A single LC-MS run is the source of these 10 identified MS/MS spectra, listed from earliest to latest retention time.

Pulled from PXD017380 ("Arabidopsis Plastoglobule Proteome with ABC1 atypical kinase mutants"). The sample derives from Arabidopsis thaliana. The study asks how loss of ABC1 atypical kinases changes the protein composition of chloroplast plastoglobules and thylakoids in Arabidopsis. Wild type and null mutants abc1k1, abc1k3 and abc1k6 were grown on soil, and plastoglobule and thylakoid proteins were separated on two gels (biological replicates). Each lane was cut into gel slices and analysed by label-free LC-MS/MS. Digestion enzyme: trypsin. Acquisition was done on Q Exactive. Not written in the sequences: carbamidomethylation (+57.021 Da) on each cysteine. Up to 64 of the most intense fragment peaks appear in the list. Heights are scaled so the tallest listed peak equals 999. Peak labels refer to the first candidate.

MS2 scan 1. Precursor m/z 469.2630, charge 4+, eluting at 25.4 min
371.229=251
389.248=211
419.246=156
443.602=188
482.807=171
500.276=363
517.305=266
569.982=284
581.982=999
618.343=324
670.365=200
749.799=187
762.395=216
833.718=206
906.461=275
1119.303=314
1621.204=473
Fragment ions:
y4 517.305
y5 618.343
y7 762.395
y9 906.461
y3-H2O 371.229
y4-NH3 500.276
b7-H2O(2+) 419.246
b13-H2O(2+) 670.365
Potential peptides:
#1 LQELKDKIGSGSTQEIK: 90%
Modifications: none | Chemical formula: C80H140N22O29

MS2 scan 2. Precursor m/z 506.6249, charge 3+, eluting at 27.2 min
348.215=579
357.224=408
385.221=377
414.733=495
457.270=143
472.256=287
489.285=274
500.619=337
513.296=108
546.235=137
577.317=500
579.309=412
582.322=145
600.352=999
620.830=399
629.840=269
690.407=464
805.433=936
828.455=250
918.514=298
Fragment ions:
y5 577.317
y6 690.407
y7 805.433
y8 918.514
b3 385.221
b4 472.256
b5 600.352
b6(2+) 357.224
b7 828.455
b7(2+) 414.733
b10(2+) 579.309
b11(2+) 629.840
b6-H2O(2+) 348.215
b11-H2O(2+) 620.830
parent-H2O(3+) 500.619
Potential peptides:
#1 RVESKLDLTDTIK: 99%
Modifications: none | Chemical formula: C65H116N18O23

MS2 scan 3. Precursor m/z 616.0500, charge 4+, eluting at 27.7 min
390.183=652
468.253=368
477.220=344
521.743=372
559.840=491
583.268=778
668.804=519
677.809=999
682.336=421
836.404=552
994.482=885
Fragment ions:
y4 468.253
y5 583.268
y6 682.336
y8 836.404
y10 994.482
b13(2+) 677.809
b13-H2O(2+) 668.804
Potential peptides:
#1 LADADGKEHVACSIGTGPVDSAYK: 90%
Modifications: only the fixed ones | Chemical formula: C104H165N29O38S

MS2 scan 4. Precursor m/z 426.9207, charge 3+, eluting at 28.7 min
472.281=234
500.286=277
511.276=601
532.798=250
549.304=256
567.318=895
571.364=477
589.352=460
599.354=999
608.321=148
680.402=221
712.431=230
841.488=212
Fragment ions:
y4 567.318
y5 680.402
y9(2+) 589.352
b4 500.286
b5 599.354
b6 712.431
b7 841.488
y4-H2O 549.304
a5 571.364
Potential peptides:
#1 TLREVIEKYK: 99%
Modifications: none | Chemical formula: C58H99N15O17

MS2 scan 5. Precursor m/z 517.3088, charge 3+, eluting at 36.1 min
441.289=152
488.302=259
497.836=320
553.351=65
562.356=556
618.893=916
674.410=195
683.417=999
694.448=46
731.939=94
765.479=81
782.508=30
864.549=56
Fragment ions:
y7 782.508
y8(2+) 441.289
y9(2+) 497.836
y10(2+) 562.356
y11(2+) 618.893
y12(2+) 683.417
y13(2+) 731.939
y6-NH3 694.448
y7-NH3 765.479
y8-NH3 864.549
y10-H2O(2+) 553.351
y12-H2O(2+) 674.410
Potential peptides:
#1 SPELEIVAAVRLPR: 99%
Modifications: none | Chemical formula: C69H120N20O20

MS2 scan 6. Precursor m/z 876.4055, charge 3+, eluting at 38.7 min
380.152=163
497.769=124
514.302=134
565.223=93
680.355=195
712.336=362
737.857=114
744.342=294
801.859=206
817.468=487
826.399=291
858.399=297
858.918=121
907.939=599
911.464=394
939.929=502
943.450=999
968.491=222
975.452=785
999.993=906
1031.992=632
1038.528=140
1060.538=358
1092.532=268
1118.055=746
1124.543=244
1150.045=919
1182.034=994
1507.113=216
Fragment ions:
y4 514.302
y6 817.468
y12(2+) 744.342
y13(2+) 801.859
y14(2+) 858.399
y15(2+) 939.929
y16(2+) 975.452
y17(2+) 1031.992
y19(2+) 1124.543
y20(2+) 1182.034
b3 380.152
b5 565.223
y14-CH4SO(2+) 826.399
y16-CH4SO(2+) 943.450
y17-CH4SO(2+) 999.993
y19-CH4SO(2+) 1092.532
y20-CH4SO(2+) 1150.045
Potential peptides:
#1 TYDGQLAYLDFGM(+15.99)M(+15.99)GDFRPELR: 90%
Modifications: oxidation on M13 and oxidation on M14 | Chemical formula: C116H171N29O37S2

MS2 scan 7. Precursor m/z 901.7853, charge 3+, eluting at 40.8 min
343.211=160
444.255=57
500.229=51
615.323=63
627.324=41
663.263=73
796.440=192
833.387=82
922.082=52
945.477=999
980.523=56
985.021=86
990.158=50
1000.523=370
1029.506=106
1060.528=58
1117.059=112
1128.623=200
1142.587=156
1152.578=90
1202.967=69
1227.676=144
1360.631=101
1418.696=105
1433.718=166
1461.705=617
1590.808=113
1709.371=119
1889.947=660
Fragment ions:
y6 796.440
y8 1000.523
y9 1128.623
y10 1227.676
y13 1590.808
y16 1889.947
y16(2+) 945.477
int PSDTFD 663.263
Potential peptides:
#1 LDATANDIPSDTFDVKGFPTIYFR: 90%
Modifications: none | Chemical formula: C124H183N29O39

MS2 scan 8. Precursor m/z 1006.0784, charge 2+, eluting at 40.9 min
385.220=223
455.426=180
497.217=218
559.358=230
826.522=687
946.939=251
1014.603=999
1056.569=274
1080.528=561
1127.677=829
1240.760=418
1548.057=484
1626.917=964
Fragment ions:
y5 559.358
y8 826.522
y10 1014.603
y11 1127.677
y12 1240.760
y16 1626.917
b3 385.220
Potential peptides:
#1 VWVGQNSLLSTPAVSAIIR: 90%
Modifications: none | Chemical formula: C91H151N25O26

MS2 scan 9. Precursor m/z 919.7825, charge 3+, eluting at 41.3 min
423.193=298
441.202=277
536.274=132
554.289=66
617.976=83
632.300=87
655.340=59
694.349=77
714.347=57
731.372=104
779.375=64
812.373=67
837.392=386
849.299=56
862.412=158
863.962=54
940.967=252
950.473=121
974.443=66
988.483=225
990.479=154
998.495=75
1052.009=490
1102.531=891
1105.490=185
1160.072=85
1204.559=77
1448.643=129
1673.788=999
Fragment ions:
y5 632.300
y6 731.372
y7 862.412
y8 990.479
y9 1105.490
y10 1204.559
y12 1448.643
y14 1673.788
y14(2+) 837.392
y19(2+) 1052.009
y20(2+) 1102.531
b4 441.202
b5 554.289
b6 655.340
y6-NH3 714.347
b4-H2O 423.193
b5-H2O 536.274
b7-H2O 694.349
Potential peptides:
#1 (-17.03)-QDITITGASTLPKDEVDQMVQEAER: 90%
Modifications: cyclisation to pyroglutamate on the N-terminus | Chemical formula: C115H189N31O45S

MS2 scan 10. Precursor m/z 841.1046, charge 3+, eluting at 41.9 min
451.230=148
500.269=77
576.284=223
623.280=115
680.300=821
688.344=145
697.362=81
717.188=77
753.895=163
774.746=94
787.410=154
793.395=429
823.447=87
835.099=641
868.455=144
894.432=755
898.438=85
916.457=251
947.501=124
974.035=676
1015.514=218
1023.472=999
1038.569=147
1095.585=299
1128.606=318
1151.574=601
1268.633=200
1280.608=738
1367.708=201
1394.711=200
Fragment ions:
y3 451.230
y5 623.280
y6 680.300
y7 793.395
y8 894.432
y9 1023.472
y10 1151.574
y10(2+) 576.284
y11 1280.608
y12(2+) 697.362
y13(2+) 753.895
y17(2+) 974.035
y19(2+) 1095.585
b6 688.344
b7 787.410
b8 916.457
b9 1015.514
b10 1128.606
b8-H2O 898.438
parent-H2O(3+) 835.099
int LEKE 500.269
Potential peptides:
#1 EAMDKLVEVLLEKETIGGDEFR: 99%
Modifications: none | Chemical formula: C110H181N27O38S